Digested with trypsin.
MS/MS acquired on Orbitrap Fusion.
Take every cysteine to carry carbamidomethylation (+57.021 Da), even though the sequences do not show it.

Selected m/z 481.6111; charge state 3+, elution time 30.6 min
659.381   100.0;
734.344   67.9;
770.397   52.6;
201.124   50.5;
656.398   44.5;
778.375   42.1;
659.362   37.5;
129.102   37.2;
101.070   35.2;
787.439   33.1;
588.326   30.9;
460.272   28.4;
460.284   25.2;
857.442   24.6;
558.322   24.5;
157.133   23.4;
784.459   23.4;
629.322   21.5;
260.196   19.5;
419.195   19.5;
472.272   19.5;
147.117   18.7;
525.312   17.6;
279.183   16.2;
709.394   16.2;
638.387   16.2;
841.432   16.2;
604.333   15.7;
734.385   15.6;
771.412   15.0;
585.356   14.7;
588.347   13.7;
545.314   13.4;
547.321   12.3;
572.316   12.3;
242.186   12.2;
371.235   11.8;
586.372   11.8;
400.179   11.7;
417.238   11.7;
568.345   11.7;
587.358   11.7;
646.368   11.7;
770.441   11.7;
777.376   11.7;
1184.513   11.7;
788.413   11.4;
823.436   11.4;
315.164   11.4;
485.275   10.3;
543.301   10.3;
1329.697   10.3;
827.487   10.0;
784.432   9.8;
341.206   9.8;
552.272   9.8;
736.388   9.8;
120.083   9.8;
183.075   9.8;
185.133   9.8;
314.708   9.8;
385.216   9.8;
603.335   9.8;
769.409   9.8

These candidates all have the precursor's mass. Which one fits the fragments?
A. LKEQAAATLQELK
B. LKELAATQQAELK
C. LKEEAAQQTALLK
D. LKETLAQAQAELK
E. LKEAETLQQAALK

D fits best.

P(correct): 99%
Explained peaks: 101.07 = imm. Q; 129.10 = y1-18; 242.19 = b2; 260.20 = y2; 371.24 = b3; 385.22 = y7-18^2+; 400.18 = int(AQAE); 460.27 = y4; 472.27 = b4; 568.35 = b5-17; 585.36 = b5; 588.33 = y5; 638.39 = b6-18; 656.40 = b6; 659.38 = y6; 769.41 = y7-18; 770.40 = y7-17; 784.46 = b7; 787.44 = y7; 841.43 = y8-17